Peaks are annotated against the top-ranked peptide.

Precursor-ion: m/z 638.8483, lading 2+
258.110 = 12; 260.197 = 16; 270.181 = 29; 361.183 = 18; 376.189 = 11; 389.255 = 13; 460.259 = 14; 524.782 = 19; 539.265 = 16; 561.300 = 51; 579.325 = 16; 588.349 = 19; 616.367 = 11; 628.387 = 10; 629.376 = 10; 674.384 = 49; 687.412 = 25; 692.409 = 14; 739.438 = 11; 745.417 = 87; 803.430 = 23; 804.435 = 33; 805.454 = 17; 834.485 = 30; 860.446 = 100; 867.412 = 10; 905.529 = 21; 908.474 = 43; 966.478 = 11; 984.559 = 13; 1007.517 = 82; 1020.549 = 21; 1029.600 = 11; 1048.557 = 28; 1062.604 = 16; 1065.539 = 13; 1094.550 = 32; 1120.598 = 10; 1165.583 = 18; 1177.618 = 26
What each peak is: 270.181 b3+, 361.183 y3+, 376.189 int LFD, 561.300 y5+, 674.384 y6+, 745.417 y7+, 860.446 y8+, 1007.517 y9+, 1120.598 y10+, 1177.618 y11+
Likeliest peptide: VGLFDALTVEGR
Reliability: 99%
Alternative assignments: none found
Chemical formula: C57H93N15O18
Precursor error: -0.2 ppm
Share of listed intensity explained: 46%
Bonds covered: 8 of 11
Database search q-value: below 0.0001
From protein: O-methyltransferase (MXAN_1602, Q1DBW9)
Residues: 41-52
Protein's organism: Myxococcus xanthus
Measured neutral mass: 1275.682 Da
Another precursor seems to contribute: IAWYEVLAGEK (2+, m/z 639.84): 616.367 y6+, 908.474 y8+, 1094.550 y9+, 1165.583 y10+

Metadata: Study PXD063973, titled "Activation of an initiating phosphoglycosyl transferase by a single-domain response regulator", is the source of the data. This sample is of Myxococcus xanthus DK 1622 origin. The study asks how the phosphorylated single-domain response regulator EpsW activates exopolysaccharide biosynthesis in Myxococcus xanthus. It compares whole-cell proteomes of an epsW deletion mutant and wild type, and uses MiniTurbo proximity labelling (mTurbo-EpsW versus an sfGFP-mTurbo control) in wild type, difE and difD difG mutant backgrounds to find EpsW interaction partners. Recorded for this sample: strain: DK1622 background; material: cells. Enzymatic digestion was performed using trypsin. Note that the data were acquired on Orbitrap Exploris 480 with HCD fragmentation.